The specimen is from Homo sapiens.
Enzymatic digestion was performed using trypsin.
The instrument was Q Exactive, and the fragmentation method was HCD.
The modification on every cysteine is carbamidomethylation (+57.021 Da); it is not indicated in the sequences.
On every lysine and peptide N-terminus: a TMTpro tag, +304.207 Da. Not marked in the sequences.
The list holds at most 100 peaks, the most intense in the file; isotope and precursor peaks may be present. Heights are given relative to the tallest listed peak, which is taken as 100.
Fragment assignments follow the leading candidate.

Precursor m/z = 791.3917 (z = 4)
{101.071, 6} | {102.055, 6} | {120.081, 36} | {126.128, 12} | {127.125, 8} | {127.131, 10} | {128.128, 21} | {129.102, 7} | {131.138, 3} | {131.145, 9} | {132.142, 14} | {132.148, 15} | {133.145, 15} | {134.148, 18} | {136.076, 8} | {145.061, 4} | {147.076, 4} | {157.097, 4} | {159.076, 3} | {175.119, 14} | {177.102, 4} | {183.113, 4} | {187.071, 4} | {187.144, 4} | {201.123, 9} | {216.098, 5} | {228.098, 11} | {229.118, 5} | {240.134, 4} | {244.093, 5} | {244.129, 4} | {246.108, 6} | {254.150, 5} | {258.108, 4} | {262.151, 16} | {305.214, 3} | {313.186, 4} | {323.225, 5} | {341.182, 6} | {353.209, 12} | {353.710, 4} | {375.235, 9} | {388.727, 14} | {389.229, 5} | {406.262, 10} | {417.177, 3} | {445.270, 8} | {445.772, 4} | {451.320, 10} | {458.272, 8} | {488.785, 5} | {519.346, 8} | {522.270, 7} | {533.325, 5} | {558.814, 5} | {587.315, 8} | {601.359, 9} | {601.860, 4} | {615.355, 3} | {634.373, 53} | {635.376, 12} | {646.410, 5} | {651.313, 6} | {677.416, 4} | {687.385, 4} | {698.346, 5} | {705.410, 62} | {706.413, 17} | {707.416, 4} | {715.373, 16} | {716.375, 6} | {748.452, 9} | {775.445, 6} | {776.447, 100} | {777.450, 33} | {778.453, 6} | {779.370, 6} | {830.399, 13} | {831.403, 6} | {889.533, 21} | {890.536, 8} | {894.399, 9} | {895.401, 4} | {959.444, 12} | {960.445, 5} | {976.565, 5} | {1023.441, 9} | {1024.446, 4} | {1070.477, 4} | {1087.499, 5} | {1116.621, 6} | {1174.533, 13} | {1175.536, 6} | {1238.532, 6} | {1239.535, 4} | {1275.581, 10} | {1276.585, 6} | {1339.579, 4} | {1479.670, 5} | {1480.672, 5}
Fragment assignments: 175.119 (y1); 262.151 (y2); 375.235 (y3); 522.270 (y4); 651.313 (y5); 779.370 (y6); 894.399 (y7); 1023.441 (y8); 1238.532 (y10); 1339.579 (y11); 406.262 (b1); 519.346 (b2); 634.373 (b3); 705.410 (b4); 776.447 (b5); 889.533 (b6); 976.565 (b7); 458.272 (y4-CH4SO); 587.315 (y5-CH4SO); 715.373 (y6-CH4SO); 830.399 (y7-CH4SO); 959.444 (y8-CH4SO); 1087.499 (y9-CH4SO); 1174.533 (y10-CH4SO); 1275.581 (y11-CH4SO); 1479.670 (y13-CH4SO); 1116.621 (b9-H2O); 677.416 (a4); 748.452 (a5); 129.102 (GV-CO internal); 145.061 (SG internal); 157.097 (GV internal); 159.076 (GT internal); 183.113 (LS-H2O internal); 187.071 (DA internal); 201.123 (LS internal); 216.098 (SQ internal); 228.098 (SGT-H2O internal); 229.118 (LD internal); 244.093 (DQ internal); 244.129 (SGV internal); 246.108 (SGT internal); 258.108 (QE internal); 101.071 (immonium Q); 102.055 (immonium E); 120.081 (immonium F); 305.214 (cleaved tag); 126.128 (reporter); 127.125 (reporter); 127.131 (reporter); 128.128 (reporter); 131.138 (reporter); 131.145 (reporter); 132.142 (reporter); 132.148 (reporter); 133.145 (reporter); 134.148 (reporter); 635.376 (b3 isotope); 706.413 (b4 isotope); 707.416 (b4 2nd isotope); 716.375 (y6-CH4SO isotope); 777.450 (b5 isotope); 778.453 (b5 2nd isotope); 831.403 (y7-CH4SO isotope); 890.536 (b6 isotope); 895.401 (y7 isotope); 960.445 (y8-CH4SO isotope); 1024.446 (y8 isotope); 1175.536 (y10-CH4SO isotope); 1239.535 (y10 isotope); 1276.585 (y11-CH4SO isotope); 1480.672 (y13-CH4SO isotope)
Ranked matches:
* TLDAALSGTLSGVEGFTSQEDQEM[Oxidation]LSR | high
Mods: oxidation on M24 | Elemental formula: C126[13C]7H217N33[15N]2O51S | Error: +0.6 ppm | Bonds covered: 17 of 26 | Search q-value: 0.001 | Order not shown by the fragments: G8-F16, S18-Q19